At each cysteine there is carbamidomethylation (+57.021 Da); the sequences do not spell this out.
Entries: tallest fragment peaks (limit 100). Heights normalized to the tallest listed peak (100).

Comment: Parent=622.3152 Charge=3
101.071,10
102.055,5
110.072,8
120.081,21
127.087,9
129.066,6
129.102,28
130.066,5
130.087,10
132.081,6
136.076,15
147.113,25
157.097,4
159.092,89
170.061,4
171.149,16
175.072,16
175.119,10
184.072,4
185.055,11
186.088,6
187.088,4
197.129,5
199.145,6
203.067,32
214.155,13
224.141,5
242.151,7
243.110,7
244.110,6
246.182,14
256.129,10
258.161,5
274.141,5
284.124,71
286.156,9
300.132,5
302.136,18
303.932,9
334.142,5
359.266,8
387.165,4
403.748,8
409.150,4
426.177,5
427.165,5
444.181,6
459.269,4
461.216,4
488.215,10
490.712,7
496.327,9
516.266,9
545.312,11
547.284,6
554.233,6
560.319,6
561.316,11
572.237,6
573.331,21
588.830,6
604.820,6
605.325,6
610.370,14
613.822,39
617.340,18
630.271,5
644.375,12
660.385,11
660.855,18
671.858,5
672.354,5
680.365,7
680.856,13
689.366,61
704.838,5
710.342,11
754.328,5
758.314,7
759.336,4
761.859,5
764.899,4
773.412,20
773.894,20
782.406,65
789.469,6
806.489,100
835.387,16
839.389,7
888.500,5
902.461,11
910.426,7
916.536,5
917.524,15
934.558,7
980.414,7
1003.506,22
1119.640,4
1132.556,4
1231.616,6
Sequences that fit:
1. DSVWGSGGGQQPVNHLVK - 99%
Formula: C81H125N25O26
Theoretical neutral mass: 1863.9228 Da
Precursor error: +0.5 ppm
Intensity explained: 62%
Bonds covered: 14 of 17
Protein match: Programmed cell death protein 4 (Pdcd4, Q61823)
Neutral mass: 1863.924 Da
Residues the ladder does not order: D1-S2, G9-Q10, P12-V13
Matched peaks: 147.113 is y1; 246.182 is y2; 359.266 is y3; 496.327 is y4; 610.370 is y5; 806.489 is y7; 403.748 is y7²⁺; 934.558 is y8; 1119.640 is y10; 560.319 is y10²⁺; 588.830 is y11²⁺; 617.340 is y12²⁺; 660.855 is y13²⁺; 689.366 is y14²⁺; 782.406 is y15²⁺; 203.067 is b2; 302.136 is b3; 488.215 is b4; 129.102 is y1-H2O; 130.087 is y1-NH3; 789.469 is y7-NH3; 917.524 is y8-NH3; 459.269 is y8-NH3²⁺; 680.365 is y14-H2O²⁺; 680.856 is y14-NH3²⁺; 773.894 is y15-NH3²⁺; 185.055 is b2-H2O; 284.124 is b3-H2O; 175.072 is a2; 274.141 is a3; 186.088 is internal GQ; 197.129 is internal PV; 243.110 is internal GGQ; 244.110 is internal WG; 258.161 is internal VW-CO; 286.156 is internal VW; 300.132 is internal GGGQ; 561.316 is internal PVNHL; 660.385 is internal PVNHLV; 101.071 is Q immonium; 110.072 is H immonium; 159.092 is W immonium

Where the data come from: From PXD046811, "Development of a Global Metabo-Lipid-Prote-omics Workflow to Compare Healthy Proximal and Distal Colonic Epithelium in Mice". The material is from Mus musculus. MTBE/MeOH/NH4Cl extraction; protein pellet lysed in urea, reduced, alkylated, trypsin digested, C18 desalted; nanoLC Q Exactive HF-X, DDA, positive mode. Recorded for this sample: genotype: wild type; health: healthy. Protein digestion was performed with trypsin. The spectra come from Q Exactive HF-X, and fragmentation was by HCD.